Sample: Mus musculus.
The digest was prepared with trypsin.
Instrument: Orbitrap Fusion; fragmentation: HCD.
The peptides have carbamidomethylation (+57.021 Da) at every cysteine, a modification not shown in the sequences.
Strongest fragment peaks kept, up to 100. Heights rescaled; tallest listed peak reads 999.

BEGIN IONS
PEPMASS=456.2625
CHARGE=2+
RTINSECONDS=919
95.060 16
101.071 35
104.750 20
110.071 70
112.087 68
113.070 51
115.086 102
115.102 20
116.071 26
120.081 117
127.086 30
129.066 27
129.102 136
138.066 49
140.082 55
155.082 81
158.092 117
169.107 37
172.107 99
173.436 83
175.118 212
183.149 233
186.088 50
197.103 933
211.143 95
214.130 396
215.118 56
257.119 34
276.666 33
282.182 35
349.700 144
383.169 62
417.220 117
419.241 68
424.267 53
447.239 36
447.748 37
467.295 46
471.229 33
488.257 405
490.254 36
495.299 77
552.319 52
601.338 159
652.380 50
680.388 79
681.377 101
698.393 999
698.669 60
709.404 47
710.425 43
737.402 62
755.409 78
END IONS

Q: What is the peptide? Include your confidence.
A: GRPIAGQGR (secure, 99%)

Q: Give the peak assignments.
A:
101.071,imm. Q
112.087,imm. R-17
129.066,internal-AG
158.092,y1-17
175.118,y1
183.149,internal-PI-28
186.088,internal-GQ
197.103,b2-17
211.143,internal-PI
214.130,b2
215.118,y2-17
276.666,b6^2
282.182,internal-PIA
349.700,y7^2
417.220,y4
419.241,y8-17^2
424.267,b4
447.748,prec-17^2
471.229,y5-17
488.257,y5
495.299,b5
552.319,b6
601.338,y6
680.388,b7
698.393,y7
709.404,a8
737.402,b8

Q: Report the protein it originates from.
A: Copper chaperone for superoxide dismutase (Ccs, Q9WU84), residues 256 to 264.

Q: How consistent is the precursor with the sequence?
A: Theoretical m/z = 456.2621, thus error = +0.8 ppm.